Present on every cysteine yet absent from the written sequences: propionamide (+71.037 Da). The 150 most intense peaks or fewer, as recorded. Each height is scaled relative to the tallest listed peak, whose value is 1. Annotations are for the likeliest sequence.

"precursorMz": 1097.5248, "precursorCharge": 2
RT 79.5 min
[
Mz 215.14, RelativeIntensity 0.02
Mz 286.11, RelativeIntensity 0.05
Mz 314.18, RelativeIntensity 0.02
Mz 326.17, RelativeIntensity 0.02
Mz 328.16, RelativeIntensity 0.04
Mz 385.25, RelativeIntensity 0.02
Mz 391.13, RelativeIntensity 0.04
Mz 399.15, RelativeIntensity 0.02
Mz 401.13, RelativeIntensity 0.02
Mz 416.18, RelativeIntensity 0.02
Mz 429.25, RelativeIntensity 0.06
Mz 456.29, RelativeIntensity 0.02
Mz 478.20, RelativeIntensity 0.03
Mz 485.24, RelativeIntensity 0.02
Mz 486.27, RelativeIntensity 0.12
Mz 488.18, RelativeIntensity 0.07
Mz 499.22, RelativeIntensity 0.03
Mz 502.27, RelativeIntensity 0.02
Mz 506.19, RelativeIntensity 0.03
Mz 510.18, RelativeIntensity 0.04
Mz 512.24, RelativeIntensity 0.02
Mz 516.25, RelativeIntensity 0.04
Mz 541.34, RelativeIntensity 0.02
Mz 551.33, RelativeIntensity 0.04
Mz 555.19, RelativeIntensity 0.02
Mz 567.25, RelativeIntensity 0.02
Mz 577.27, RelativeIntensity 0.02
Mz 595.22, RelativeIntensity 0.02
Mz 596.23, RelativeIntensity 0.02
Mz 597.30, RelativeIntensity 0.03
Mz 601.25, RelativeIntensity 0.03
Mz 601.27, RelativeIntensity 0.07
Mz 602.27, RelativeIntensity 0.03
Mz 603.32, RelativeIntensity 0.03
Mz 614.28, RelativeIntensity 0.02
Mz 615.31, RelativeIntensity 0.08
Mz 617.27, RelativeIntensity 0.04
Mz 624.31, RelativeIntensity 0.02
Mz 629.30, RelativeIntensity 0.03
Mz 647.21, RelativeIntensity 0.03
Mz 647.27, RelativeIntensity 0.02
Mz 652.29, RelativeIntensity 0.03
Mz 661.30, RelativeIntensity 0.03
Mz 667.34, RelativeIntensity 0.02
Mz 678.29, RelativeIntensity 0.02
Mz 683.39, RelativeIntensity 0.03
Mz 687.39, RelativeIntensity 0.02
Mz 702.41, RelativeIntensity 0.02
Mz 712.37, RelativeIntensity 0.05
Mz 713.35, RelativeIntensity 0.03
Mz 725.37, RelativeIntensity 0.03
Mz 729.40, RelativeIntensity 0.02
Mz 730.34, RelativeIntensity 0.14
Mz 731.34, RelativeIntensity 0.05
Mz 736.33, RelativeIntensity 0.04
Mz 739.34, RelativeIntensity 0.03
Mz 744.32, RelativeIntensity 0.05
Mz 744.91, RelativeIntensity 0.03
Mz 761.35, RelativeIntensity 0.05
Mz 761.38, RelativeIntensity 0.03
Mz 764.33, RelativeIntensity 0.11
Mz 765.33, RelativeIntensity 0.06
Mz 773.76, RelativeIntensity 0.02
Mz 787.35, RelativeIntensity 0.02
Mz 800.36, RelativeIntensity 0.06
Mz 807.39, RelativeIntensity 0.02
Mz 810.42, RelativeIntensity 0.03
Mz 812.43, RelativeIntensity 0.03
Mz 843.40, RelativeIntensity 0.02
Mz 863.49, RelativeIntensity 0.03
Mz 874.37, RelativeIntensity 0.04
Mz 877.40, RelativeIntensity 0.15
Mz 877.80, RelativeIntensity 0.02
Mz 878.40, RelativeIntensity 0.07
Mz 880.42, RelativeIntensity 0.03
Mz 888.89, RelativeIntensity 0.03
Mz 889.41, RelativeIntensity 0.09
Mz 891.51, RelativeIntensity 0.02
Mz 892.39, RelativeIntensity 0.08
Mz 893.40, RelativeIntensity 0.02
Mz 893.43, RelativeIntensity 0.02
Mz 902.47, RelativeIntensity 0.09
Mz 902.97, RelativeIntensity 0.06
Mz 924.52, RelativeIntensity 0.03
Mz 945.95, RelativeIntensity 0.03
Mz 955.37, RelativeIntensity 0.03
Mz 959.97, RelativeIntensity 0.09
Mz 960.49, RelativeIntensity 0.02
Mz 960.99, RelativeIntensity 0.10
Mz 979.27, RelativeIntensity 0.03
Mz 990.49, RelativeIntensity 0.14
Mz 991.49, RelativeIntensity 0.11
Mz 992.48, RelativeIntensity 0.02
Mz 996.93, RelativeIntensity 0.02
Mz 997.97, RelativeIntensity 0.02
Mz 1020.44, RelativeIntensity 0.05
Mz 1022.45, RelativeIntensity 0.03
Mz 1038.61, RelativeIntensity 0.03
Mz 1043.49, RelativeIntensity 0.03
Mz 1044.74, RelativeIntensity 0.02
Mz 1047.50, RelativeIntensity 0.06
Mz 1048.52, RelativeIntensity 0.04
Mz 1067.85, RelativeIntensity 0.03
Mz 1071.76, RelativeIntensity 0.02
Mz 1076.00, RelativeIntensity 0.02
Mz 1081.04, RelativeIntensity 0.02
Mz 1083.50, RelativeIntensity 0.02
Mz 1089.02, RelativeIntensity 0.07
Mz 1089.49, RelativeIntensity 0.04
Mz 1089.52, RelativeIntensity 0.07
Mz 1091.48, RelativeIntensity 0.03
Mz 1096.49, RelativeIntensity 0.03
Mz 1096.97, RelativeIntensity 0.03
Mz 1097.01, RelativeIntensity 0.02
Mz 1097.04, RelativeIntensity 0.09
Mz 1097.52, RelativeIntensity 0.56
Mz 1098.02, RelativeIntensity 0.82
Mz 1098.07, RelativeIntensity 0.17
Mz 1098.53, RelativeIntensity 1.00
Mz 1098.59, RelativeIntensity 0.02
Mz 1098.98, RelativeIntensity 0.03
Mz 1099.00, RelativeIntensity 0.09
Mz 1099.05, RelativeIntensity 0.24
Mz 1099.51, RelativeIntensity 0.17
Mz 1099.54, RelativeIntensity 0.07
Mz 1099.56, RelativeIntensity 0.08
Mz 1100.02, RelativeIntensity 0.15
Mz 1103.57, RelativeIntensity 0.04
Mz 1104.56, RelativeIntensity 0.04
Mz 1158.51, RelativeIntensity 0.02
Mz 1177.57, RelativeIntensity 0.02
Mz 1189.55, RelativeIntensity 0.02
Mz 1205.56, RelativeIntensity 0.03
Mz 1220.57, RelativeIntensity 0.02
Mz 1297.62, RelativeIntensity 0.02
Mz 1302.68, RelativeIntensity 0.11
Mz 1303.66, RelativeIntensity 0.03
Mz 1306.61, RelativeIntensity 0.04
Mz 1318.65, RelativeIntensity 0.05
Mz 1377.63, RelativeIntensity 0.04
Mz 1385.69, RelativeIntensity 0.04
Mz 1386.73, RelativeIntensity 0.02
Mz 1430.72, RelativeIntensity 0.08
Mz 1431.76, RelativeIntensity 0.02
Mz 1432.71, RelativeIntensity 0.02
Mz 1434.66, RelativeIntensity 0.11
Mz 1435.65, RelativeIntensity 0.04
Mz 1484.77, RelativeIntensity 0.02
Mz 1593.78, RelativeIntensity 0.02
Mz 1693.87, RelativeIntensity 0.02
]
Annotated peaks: y4+ at 429.25; y5+ at 486.27; y6+ at 615.31; y7+ at 730.34; y8+ at 877.40; y9+ at 990.49; y10+ at 1103.57; y12+ at 1302.68; y13+ at 1430.72; y14+ at 1593.78; y16++ at 902.47; y17++ at 959.97; b3+ at 391.13; b4+ at 488.18; b5+ at 601.27; b6+ at 764.33; b7+ at 892.39; b8+ at 1020.44; b9+ at 1091.48; y3-H2O+ at 314.18; y6-H2O+ at 597.30; b7-H2O+ at 874.37; a6+ at 736.33; p-NH3++ at 1089.02; p++ at 1097.52; internal-QQA at 328.16; internal-DEGP at 399.15; y7+ 13C at 731.34; b6+ 13C at 765.33; y8+ 13C at 878.40; b7+ 13C at 893.40; y9+ 13C at 991.49; p-NH3++ 13C at 1089.52
Best hit: TCDPLYQQALLFDEGPQGK
Certainty: confident, 99%
PTMs: only the fixed ones; Molecular formula: C97H148N24O32S; Calculated monoisotopic mass: 2193.0412 Da; Precursor error: -2.8 ppm; Intensity explained: 31%; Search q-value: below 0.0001; Source protein: Regulating synaptic membrane exocytosis protein 3 (RIMS3, Q9UJD0); Residues: 217-235

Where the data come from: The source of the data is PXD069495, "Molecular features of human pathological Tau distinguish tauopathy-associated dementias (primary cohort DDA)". The sample was prepared from Homo sapiens. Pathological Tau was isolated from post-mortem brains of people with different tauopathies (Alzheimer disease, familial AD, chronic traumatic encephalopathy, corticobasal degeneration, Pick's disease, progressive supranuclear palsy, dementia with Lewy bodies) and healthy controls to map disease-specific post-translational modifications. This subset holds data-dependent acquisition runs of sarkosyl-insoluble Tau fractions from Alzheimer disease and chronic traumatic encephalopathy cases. Experimental condition: material: cerebral cortex; clinical group: Alzheimer disease; extract: sarkosyl-insoluble fraction. Peptides were produced with trypsin as the protease. Acquisition instrument: timsTOF Pro.